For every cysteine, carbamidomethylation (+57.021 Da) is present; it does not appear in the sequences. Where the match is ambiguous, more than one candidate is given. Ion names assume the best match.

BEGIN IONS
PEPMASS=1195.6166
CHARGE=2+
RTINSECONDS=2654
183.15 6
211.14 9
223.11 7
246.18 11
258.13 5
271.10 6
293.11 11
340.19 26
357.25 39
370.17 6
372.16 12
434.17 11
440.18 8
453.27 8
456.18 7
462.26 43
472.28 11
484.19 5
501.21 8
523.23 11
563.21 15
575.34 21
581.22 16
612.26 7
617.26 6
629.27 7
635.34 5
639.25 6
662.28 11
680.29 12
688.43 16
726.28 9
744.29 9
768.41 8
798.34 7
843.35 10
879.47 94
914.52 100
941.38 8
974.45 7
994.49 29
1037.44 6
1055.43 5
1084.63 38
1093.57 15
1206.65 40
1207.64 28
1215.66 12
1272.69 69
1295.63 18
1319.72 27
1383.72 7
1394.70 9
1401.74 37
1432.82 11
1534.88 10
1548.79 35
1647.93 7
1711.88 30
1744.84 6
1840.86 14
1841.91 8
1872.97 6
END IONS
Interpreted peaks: [(357.25, "y3 +PIK"), (472.28, "y4 +D"), (635.34, "y5 +Y"), (879.47, "y7 +PF"), (994.49, "y8 +D"), (1093.57, "y9 +V"), (1206.65, "y10 +L"), (1319.72, "y11 +I"), (1432.82, "y12 +L"), (258.13, "b2 +WA"), (372.16, "b3 +N"), (501.21, "b4 +E"), (629.27, "b5 +Q"), (1872.97, "y16-NH3"), (484.19, "b4-NH3"), (726.28, "b6-NH3"), (941.38, "b8-NH3")]
Interpretation: WANEQNNTLILVDPFYDPIK
Confidence in the match: fairly confident
Other possibilities: none close
Mods: none | Calculated monoisotopic mass: 2389.1954 Da | Precursor mass error: +9.7 ppm | Intensity explained: 30% | Neutral mass: 2389.219 Da

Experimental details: Recorded for this sample: organism: Plasmodium falciparum; strain: NF54; extract: streptavidin pull-down of biotinylated proteins; method: nanoLC-MS/MS Orbitrap Exploris 480 DDA positive mode. Digestion protease: trypsin. For these spectra the fragmentation method was HCD.